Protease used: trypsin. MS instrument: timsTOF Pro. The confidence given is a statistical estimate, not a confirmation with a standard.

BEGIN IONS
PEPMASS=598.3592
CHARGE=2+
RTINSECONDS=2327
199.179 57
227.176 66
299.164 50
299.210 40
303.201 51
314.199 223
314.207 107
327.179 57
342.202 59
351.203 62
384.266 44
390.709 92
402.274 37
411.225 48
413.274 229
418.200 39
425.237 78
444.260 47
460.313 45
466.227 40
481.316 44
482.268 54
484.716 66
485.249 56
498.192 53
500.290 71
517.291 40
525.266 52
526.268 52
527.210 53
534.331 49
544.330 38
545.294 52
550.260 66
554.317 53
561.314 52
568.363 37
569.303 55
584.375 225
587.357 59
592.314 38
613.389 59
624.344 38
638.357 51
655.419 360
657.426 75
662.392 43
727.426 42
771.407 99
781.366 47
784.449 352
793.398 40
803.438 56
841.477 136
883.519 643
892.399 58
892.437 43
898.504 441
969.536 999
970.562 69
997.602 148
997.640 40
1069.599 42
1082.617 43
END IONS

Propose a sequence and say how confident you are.
LLAGGGPLDVVGK
Confidence: 99%

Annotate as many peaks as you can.
969.536 y11
898.504 y10
784.449 y8
841.477 y9
425.237 int PLDV
227.176 b2
199.179 a2
303.201 y3
1082.617 y12
727.426 y7
517.291 y5
402.274 y4

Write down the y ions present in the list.
y3, y4, y5, y7, y8, y9, y10, y11 and y12.

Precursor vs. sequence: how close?
The theoretical value, m/z 598.3559, yields a relative error of +5.5 ppm.

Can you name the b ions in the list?
b2.

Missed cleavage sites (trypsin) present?
Zero.